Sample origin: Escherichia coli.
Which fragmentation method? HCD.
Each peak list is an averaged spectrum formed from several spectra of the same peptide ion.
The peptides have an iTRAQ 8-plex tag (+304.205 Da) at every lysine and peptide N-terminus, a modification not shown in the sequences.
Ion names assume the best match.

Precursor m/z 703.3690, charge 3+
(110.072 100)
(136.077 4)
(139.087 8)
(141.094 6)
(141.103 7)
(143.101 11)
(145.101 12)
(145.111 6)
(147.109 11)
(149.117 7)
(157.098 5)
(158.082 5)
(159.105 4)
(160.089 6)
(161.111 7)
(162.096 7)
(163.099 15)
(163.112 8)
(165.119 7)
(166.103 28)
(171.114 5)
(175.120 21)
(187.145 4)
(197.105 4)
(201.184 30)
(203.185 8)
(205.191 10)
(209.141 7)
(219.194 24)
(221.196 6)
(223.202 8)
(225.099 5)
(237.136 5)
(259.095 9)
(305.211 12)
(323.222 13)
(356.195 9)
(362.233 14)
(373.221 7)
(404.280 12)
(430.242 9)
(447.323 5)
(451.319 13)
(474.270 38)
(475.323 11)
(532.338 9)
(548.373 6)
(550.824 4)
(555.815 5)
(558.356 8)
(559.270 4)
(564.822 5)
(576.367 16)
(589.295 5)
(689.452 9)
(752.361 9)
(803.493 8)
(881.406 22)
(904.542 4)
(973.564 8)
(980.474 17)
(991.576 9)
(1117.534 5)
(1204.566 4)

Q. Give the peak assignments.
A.
110.072: Imm-H
136.077: Imm-Y
175.120: y1
197.105: internal SH-CO
209.141: internal HV-CO
225.099: internal SH
237.136: internal HV
305.211: cleaved tag
356.195: y3-NH3
362.233: b1
373.221: y3
447.323: a2
474.270: y4
475.323: b2
548.373: a3
555.815: b8-H2O(2+)
558.356: b3-H2O
559.270: y9(2+)
564.822: b8(2+)
576.367: b3
589.295: y5
689.452: b4
752.361: y6
803.493: b5
881.406: y7
904.542: b6
973.564: b7-H2O
980.474: y8
991.576: b7
1117.534: y9
1204.566: y10

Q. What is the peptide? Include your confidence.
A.
#1 GITINTSHVEYDTPTR: confident

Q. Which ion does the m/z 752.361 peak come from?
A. At m/z 752.361: y6, corresponding to the last 6 residues (YDTPTR), charge 1+.

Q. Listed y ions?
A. y1, y3, y4, y5, y6, y7, y8, y9 and y10.